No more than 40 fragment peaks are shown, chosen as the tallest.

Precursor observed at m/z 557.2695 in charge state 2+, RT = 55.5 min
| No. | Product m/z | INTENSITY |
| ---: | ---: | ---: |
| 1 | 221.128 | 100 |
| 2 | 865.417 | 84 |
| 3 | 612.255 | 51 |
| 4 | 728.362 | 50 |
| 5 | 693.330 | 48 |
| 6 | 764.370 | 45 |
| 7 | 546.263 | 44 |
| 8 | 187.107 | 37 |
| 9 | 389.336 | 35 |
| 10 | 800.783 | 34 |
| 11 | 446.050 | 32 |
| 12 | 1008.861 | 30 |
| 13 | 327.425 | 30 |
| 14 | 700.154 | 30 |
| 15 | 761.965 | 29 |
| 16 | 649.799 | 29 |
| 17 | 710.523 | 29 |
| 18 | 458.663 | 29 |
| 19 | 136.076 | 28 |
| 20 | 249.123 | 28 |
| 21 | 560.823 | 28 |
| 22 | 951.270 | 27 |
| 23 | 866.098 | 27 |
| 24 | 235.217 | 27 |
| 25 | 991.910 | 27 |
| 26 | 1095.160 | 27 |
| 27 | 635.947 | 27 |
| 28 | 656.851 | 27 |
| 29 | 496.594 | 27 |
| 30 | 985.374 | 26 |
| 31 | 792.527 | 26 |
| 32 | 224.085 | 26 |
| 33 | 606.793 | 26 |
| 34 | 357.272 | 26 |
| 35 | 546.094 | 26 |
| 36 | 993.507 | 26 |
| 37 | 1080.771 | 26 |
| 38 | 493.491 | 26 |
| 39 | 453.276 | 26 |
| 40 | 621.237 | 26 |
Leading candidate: TFTAFDQQR [99%]
Mods: none | Formula: C49H72N14O16 | Monoisotopic mass: 1112.5251 Da | Bonds covered: 4 of 8 | Protein: EF-hand domain-containing protein (CHLRE_03g200050v5, A8IXR0) | Residues: 139-147 | Species: Chlamydomonas reinhardtii | Measured neutral mass: 1112.524 Da
Peaks accounted for: 546.26 = y4; 693.33 = y5; 764.37 = y6; 865.42 = y7; 249.12 = b2; 221.13 = a2

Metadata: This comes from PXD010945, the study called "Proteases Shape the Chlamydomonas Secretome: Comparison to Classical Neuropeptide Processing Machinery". Source species: Chlamydomonas reinhardtii. Experimental condition: material: soluble secretome of mating gametes; extract: SDS-PAGE gel slice, tryptic digest. Proteins were proteolysed with trypsin. Instrument used: Orbitrap Fusion.